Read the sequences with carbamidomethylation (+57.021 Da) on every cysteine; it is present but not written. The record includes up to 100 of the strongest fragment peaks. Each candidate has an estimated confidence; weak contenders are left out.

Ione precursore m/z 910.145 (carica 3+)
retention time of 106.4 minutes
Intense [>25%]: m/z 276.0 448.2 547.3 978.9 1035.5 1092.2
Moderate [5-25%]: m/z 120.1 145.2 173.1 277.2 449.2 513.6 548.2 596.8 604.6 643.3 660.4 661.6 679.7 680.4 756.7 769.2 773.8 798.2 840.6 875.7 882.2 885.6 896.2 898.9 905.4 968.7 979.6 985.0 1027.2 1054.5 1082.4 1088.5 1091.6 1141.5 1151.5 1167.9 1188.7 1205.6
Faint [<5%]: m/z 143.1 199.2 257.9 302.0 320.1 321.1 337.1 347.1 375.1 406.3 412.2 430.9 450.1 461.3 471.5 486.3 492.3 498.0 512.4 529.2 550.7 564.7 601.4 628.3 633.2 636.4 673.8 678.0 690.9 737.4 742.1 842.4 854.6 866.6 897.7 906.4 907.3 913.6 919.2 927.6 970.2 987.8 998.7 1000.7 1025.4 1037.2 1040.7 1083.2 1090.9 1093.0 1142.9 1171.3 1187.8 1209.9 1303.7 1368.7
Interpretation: (+43.01)-EFQVLLPANELEDRLNTELSNIK
Confidence in the match: weak
Observed mass: 2727.413 Da
Fragment annotation:
m/z 461.3: y4
m/z 1187.8: y10
m/z 978.9: y17++
m/z 1035.5: y18++
m/z 1091.6: y19++
m/z 1141.5: y20++
m/z 173.1: b1
m/z 448.2: b3
m/z 547.3: b4
m/z 660.4: b5
m/z 145.2: a1
m/z 120.1: imm. F
m/z 449.2: b3 13C
m/z 548.2: b4 13C

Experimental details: Taxon: Methylorubrum extorquens PA1. Enzyme used for proteolysis: trypsin. Recorded with HCD fragmentation (instrument: Orbitrap Fusion). MS2 resolution: low (0.5 m/z tolerance).